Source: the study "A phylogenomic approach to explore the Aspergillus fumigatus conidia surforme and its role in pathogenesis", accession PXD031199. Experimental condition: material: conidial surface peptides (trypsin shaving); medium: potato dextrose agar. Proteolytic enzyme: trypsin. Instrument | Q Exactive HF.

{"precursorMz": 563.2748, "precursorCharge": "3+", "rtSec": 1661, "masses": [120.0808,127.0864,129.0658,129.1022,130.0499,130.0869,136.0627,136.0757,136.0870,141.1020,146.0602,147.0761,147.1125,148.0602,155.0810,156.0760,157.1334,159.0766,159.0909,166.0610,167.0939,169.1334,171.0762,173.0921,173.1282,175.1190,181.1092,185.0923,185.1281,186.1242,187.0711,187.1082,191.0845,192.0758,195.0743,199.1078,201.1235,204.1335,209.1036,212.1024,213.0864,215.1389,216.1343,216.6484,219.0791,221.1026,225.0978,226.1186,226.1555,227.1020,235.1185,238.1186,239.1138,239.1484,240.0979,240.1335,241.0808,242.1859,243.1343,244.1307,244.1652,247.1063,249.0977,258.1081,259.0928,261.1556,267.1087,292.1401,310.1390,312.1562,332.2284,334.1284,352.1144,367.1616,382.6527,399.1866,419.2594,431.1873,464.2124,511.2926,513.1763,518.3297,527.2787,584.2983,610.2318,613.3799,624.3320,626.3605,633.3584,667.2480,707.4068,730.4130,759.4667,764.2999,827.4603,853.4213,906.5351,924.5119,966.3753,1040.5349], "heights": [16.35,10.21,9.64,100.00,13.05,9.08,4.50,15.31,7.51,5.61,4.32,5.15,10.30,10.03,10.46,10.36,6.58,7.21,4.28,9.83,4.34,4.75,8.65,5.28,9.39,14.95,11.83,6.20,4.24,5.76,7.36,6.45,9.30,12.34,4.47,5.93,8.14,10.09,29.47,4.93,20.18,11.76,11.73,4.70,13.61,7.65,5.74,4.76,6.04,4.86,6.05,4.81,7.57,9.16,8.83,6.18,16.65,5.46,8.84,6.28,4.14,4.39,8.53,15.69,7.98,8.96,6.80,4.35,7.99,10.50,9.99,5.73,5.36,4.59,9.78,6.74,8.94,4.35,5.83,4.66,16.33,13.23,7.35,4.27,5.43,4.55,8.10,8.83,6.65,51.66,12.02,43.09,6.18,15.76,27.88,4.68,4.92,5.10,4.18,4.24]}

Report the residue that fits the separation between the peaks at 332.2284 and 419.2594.
The peaks are 87.0310 apart, matching serine (S) with residue mass 87.0320.

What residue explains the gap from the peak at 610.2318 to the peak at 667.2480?
Peak-to-peak difference 57.0162; matches glycine (G), residue mass 57.0215.

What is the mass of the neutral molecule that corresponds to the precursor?
1686.803 Da, where the mass equals 3 times (m/z − 1.00728).

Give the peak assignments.
129.1022 [y1-H2O], 667.2480 [b6], 730.4130 [y7], 827.4603 [y8], 513.1763 [b4], 764.2999 [b7], 219.0791 [a2], 518.3297 [y5], 312.1562 [int. PDV], 147.1125 [y1], 204.1335 [y2], 332.2284 [y3], 382.6527 [b7^2], 130.0869 [y1-NH3], 419.2594 [y4], 624.3320 [int. PPDVSK], 310.1390 [int. PPD], 527.2787 [int. PDVSK], 399.1866 [int. PDVS], 633.3584 [y6], 187.1082 [y2-NH3], 186.1242 [y2-H2O], 334.1284 [b6^2], 610.2318 [b5], 924.5119 [y9], 511.2926 [y10^2], 431.1873 [b8^2], 292.1401 [int. HPG], 584.2983 [int. PDVSKG]

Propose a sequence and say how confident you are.
DMEHPGPPPPDVSKGK
Probability correct: 0.99

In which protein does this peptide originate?
Uncharacterized protein (IFM53868_05490, A0ABQ1AUQ8, Aspergillus udagawae), residues 61 to 76 (not unique: other genes encoding it, 6).

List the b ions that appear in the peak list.
b4, b5, b6, b7 and b8.

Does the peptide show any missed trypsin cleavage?
After K14; 1 in total.